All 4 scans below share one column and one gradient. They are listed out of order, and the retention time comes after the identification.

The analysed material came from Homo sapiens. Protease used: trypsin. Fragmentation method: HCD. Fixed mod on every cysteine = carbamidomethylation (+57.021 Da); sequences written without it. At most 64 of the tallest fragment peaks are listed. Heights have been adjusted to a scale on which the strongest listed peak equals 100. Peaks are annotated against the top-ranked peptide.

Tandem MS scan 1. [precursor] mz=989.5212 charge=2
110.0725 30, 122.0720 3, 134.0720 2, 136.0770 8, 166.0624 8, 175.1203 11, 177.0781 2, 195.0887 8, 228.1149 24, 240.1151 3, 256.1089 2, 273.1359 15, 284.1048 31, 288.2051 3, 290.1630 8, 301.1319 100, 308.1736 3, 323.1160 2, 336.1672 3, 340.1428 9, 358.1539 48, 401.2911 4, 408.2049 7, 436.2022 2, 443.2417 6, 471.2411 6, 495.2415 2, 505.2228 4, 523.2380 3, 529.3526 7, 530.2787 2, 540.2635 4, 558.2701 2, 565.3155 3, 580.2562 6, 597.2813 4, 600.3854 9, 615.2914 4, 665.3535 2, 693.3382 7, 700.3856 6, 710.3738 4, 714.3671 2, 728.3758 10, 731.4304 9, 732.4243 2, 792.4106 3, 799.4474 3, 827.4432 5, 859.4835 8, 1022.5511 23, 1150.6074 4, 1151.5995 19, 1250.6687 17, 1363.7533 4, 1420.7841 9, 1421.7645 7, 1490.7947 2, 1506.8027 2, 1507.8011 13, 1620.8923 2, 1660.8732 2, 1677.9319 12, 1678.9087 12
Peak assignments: 110.0725 [imm H]; 136.0770 [imm Y]; 175.1203 [y1]; 195.0887 [int. HG]; 273.1359 [a2]; 288.2051 [y2]; 301.1319 [b2]; 308.1736 [int. HGL]; 340.1428 [b3-H2O]; 358.1539 [b3]; 401.2911 [y3]; 443.2417 [a4]; 471.2411 [b4]; 529.3526 [y4]; 530.2787 [a5]; 540.2635 [b5-H2O]; 558.2701 [b5]; 597.2813 [b6-H2O]; 600.3854 [y5]; 615.2914 [b6]; 700.3856 [a7]; 710.3738 [b7-H2O]; 728.3758 [b7]; 731.4304 [y6]; 799.4474 [a8]; 827.4432 [b8]; 859.4835 [y7]; 1022.5511 [y8]; 1151.5995 [y9]; 1250.6687 [y10]; 1363.7533 [y11]; 1420.7841 [y12]; 1490.7947 [y13-NH3]; 1507.8011 [y13]; 1620.8923 [y14]; 1660.8732 [y15-NH3]; 1677.9319 [y15]
What it could be:
#1 YHGLSGLVQ[Deamidated]YQMAQLLR (0.99)
Retention time: 58.9 min

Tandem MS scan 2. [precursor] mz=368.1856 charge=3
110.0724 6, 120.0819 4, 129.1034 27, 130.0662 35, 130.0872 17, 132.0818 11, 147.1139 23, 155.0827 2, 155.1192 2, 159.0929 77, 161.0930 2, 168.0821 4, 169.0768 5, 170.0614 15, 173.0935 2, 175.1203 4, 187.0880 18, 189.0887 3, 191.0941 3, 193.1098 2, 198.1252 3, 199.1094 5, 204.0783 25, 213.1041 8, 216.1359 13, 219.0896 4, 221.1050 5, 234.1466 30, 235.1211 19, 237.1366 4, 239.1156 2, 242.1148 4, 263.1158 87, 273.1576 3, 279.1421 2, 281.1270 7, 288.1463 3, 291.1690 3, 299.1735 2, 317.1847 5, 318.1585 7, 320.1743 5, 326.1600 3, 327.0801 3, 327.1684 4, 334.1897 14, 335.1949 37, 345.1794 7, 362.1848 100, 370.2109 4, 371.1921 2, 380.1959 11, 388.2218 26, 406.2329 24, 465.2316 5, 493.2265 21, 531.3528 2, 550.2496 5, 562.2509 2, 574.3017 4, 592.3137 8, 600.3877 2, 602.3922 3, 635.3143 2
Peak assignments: 110.0724 [imm H]; 129.1034 [y1-H2O]; 130.0872 [y1-NH3]; 147.1139 [y1]; 155.0827 [int. AT-H2O]; 161.0930 [int. TS-CO]; 173.0935 [int. AT]; 189.0887 [int. TS]; 216.1359 [y2-H2O]; 234.1466 [y2]; 237.1366 [int. HV]; 263.1158 [b2-H2O]; 281.1270 [b2]; 288.1463 [y5-NH3++]; 317.1847 [y3-H2O]; 335.1949 [y3]; 362.1848 [y6++]; 380.1959 [b3]; 388.2218 [y4-H2O]; 406.2329 [y4]; 493.2265 [b4-H2O]; 574.3017 [y5-H2O]; 592.3137 [y5]
What it could be:
#1 [Acetyl]-THVMWATSK (0.99)
Retention time: 30.0 min

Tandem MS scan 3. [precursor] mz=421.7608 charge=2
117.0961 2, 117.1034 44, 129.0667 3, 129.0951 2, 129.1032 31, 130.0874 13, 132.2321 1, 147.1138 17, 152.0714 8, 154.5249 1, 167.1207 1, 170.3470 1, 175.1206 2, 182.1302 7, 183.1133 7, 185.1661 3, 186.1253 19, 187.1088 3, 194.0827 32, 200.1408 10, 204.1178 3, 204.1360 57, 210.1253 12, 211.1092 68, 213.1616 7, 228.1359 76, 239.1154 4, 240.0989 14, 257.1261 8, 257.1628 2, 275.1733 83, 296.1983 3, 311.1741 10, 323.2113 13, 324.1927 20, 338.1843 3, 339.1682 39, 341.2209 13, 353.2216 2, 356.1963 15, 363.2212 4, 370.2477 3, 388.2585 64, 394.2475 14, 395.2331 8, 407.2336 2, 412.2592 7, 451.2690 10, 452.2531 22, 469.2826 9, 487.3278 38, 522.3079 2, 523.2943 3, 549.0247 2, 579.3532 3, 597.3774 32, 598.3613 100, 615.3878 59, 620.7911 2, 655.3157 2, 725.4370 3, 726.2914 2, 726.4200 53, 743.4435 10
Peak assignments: 129.0667 [int. AG]; 129.1032 [y1-H2O]; 130.0874 [y1-NH3]; 147.1138 [y1]; 185.1661 [int. VL-CO]; 186.1253 [y2-H2O]; 187.1088 [y2-NH3]; 200.1408 [a2]; 204.1360 [y2]; 210.1253 [b2-H2O]; 211.1092 [b2-NH3]; 213.1616 [int. VL]; 228.1359 [b2]; 257.1261 [int. QQ]; 257.1628 [y3-H2O]; 275.1733 [y3]; 338.1843 [b3-H2O]; 339.1682 [b3-NH3]; 341.2209 [int. QVL]; 356.1963 [b3]; 370.2477 [y4-H2O]; 388.2585 [y4]; 412.2592 [int. QVLA]; 469.2826 [int. QQVL]; 487.3278 [y5]; 598.3613 [y6-NH3]; 615.3878 [y6]; 726.4200 [y7-NH3]; 743.4435 [y7]
What it could be:
#1 VQQVLAGK (0.99)
Retention time: 23.0 min

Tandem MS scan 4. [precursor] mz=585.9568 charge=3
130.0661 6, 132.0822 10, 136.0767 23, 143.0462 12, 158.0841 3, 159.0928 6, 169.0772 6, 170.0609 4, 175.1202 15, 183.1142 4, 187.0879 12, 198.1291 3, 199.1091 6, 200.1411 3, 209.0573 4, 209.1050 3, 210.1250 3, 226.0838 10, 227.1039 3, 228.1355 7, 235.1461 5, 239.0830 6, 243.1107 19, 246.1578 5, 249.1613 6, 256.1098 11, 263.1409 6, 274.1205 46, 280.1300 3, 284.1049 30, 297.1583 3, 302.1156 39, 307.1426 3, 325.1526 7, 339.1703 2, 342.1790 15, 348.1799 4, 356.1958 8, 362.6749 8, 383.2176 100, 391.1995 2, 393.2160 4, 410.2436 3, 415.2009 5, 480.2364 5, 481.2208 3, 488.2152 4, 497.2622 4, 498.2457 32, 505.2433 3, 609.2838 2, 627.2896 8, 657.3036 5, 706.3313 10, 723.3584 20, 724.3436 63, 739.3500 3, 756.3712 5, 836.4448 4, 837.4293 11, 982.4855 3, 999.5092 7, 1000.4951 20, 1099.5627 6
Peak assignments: 136.0767 [imm Y]; 159.0928 [imm W]; 175.1202 [y1]; 199.1091 [int. PE-CO]; 200.1411 [int. IN-CO]; 209.1050 [int. HA]; 227.1039 [int. PE]; 228.1355 [int. IN]; 235.1461 [int. VY-CO]; 243.1107 [int. NQ]; 246.1578 [y2]; 263.1409 [int. VY]; 274.1205 [a2]; 284.1049 [b2-H2O]; 302.1156 [b2]; 342.1790 [int. NQV]; 356.1958 [int. INQ]; 362.6749 [y6++]; 383.2176 [y3]; 391.1995 [int. QVY]; 415.2009 [b3]; 480.2364 [y4-H2O]; 481.2208 [y4-NH3]; 498.2457 [y4]; 505.2433 [int. NQVY]; 609.2838 [y5-H2O]; 627.2896 [y5]; 657.3036 [b5]; 706.3313 [y6-H2O]; 724.3436 [y6]; 739.3500 [b6-NH3]; 756.3712 [b6]; 837.4293 [y7]; 982.4855 [y8-H2O]; 1000.4951 [y8]; 1099.5627 [y9]
What it could be:
#1 DWINQVYLPEN[Deamidated]HAR (0.99)
Retention time: 42.9 min